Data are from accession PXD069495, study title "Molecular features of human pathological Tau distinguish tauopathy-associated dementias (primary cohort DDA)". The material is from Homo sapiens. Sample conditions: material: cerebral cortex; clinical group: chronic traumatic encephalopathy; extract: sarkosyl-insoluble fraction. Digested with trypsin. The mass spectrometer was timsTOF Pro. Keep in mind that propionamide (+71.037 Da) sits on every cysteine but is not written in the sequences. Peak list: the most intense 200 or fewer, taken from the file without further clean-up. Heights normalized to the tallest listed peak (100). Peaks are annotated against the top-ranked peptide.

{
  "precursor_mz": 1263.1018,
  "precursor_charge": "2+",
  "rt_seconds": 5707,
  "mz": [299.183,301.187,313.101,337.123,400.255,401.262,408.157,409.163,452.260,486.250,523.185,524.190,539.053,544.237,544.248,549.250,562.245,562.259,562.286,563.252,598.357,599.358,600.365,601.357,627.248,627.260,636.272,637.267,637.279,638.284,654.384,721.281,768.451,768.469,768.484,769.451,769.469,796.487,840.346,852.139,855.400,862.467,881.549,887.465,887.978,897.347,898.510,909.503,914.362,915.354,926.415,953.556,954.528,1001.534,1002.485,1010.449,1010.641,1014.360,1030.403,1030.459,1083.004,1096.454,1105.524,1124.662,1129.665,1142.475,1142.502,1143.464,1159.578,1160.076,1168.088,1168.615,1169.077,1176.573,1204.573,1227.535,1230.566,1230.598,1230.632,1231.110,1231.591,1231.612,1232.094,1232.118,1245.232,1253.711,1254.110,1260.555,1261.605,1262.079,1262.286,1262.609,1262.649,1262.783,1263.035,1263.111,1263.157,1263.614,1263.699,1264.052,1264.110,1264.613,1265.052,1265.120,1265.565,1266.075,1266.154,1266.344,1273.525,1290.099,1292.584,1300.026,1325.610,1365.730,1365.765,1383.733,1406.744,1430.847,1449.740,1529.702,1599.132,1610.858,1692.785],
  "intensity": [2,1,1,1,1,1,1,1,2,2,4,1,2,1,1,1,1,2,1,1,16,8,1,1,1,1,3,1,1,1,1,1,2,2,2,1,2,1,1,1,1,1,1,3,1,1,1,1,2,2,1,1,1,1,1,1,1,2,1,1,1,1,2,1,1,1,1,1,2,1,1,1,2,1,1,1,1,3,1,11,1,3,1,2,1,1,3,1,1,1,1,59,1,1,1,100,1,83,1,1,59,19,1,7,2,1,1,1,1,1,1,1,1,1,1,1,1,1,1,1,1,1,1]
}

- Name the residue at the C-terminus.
  That is lysine (K).

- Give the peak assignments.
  [(301.187, "y(3) +PGK"), (400.255, "y(4) +V"), (598.357, "y(6) +PT"), (768.469, "y(8) +GI"), (881.549, "y(9) +L"), (1124.662, "y(11) +DK"), (1253.711, "y(12) +E"), (1610.858, "y(15) +DIE"), (887.465, "y(16)^2+ +Y"), (1001.534, "y(18)^2+ +LD"), (1168.088, "y(21)^2+ +FAD"), (637.267, "b(5)"), (915.354, "b(7) +DY"), (1143.464, "b(9) +DI"), (1365.730, "y(13)-NH3"), (1159.578, "y(21)-NH3^2+"), (897.347, "b(7)-H2O"), (1231.110, "prec-CH4SO^2+"), (1254.110, "prec-H2O^2+"), (1263.111, "prec^2+"), (599.358, "y(6) iso1"), (600.365, "y(6) iso2"), (769.469, "y(8) iso1"), (1160.076, "y(21)-NH3^2+ iso1"), (1231.612, "prec-CH4SO^2+ iso1"), (1232.118, "prec-CH4SO^2+ iso2"), (1263.614, "prec^2+ iso1"), (1264.110, "prec^2+ iso2"), (1264.613, "prec^2+ iso3")]

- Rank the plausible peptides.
  [Carbamyl]-M[Oxidation]FADLDYDIEEDKLGIPTVPGK
Confidence in the match: 90%

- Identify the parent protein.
  PRKCA-binding protein (PICK1, Q9NRD5), residues 1 to 22.